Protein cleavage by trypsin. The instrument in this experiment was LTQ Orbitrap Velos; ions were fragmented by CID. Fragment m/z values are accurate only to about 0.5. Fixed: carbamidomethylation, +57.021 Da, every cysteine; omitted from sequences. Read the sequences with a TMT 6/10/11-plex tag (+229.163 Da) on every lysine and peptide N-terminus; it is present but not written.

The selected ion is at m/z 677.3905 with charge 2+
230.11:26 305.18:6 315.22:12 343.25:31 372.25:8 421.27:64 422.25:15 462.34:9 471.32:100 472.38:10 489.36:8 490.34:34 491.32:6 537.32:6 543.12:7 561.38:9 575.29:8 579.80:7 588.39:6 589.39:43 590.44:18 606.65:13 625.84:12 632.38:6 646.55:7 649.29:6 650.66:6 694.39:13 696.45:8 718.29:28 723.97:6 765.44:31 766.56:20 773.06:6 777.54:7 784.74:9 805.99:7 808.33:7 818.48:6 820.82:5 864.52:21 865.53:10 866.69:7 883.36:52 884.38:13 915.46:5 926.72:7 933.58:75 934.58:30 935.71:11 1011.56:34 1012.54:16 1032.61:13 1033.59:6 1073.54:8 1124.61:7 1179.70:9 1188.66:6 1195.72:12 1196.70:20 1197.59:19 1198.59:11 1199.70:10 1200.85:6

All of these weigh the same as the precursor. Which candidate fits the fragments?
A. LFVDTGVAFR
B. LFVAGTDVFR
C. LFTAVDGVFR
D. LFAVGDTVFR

B - LFVAGTDVFR.

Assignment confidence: 0.99
Fragment ions:
b(7)+: 933.58
y(3)+: 421.27
b(3)+: 589.39
y(9)+: 1011.56
b(2)+: 490.34
b(1)+: 343.25
y(7)+: 765.44
b(7)+ 13C: 934.58
y(8)+: 864.52
b(3)+ 13C: 590.44
y(9)+ 13C: 1012.54
y(3)+ 13C: 422.25
b(8)+: 1032.61
y(6)+: 694.39
a(1)+: 315.22
y(8)+ 13C: 865.53
b(9)+: 1179.70
a(3)+: 561.38
a(2)+: 462.34
b(8)+ 13C: 1033.59
y(2)-NH3+: 305.18
b(2)+ 13C: 491.32
a(4)+: 632.38
b(6)+: 818.48
b(7)-H2O+: 915.46